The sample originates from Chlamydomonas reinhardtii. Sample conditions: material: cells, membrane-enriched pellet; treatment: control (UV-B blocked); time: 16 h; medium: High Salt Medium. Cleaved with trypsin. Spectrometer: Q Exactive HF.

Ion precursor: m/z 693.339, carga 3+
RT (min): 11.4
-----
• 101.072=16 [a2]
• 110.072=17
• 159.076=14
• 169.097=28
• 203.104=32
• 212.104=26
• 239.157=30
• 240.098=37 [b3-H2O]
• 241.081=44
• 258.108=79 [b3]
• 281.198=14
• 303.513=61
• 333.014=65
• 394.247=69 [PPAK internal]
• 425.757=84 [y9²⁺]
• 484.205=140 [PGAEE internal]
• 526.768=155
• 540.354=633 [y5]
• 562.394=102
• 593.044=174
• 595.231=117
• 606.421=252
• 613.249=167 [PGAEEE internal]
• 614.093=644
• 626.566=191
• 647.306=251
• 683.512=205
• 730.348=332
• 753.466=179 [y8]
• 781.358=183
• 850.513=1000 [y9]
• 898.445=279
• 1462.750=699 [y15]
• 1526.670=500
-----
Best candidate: GAEQTEPGAEEEPAAAPPAKK
Match probability: 90%
Lower-ranked matches: none
PTMs: none; Calculated mass: 2076.9964 Da; Matched intensity: 46%; Backbone bonds with an ion: 5 of 20; Source protein: Uncharacterized protein (CHLRE_16g682750v5, A0A2K3CUY3); Species: Chlamydomonas reinhardtii; Measured neutral mass: 2076.995 Da; Residues whose order the peaks leave open: G1-E3, Q4-E6, P7-E12, P17-K21